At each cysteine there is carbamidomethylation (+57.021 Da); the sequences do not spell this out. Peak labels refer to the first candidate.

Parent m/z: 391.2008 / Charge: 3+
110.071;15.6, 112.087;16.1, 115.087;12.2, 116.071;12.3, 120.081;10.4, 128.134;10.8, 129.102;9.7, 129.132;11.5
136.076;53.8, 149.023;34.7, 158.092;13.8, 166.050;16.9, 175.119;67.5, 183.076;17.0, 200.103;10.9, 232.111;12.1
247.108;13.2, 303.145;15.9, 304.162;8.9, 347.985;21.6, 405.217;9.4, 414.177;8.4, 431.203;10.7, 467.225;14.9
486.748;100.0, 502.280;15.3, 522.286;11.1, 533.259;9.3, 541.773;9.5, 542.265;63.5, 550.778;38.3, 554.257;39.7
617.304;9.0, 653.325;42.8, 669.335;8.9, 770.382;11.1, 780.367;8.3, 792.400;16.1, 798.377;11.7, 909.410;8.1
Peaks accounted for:
ion	m/z
imm. R-NH3	112.087
imm. Y	136.076
y1-NH3	158.092
y1	175.119
b2-NH3	183.076
b2	200.103
y2	304.162
y6++	405.217
y3	467.225
y7++	486.748
y8-H2O++	541.773
y8-NH3++	542.265
y8++	550.778
y4	554.257
y5	653.325
y6-NH3	792.400
Sequence: AQYRVSYER (0.99)
Monoisotopic mass: 1170.5782 Da; Bonds covered: 8 of 8; Measured neutral mass: 1170.581 Da; Order not fixed by the main ion series: none

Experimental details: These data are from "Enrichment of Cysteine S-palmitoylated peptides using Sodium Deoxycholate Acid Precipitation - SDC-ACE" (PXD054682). The study's record names Acyrthosiphon pisum and Mus musculus. Recorded for this sample: material: tissue membrane protein fraction (pooled TMT mix of six tissues); tmt channels: kidney, heart, brain, liver, brown adipose tissue, white adipose tissue (2 replicates each), tissue mixture; extract: SDC-ACE enriched de-palmitoylated peptides; method: TMTpro labelling, high pH RP fractionation, Orbitrap Exploris 480, HCD; fraction: high pH fraction 02. Digestion was done with trypsin. Fragmentation used: HCD.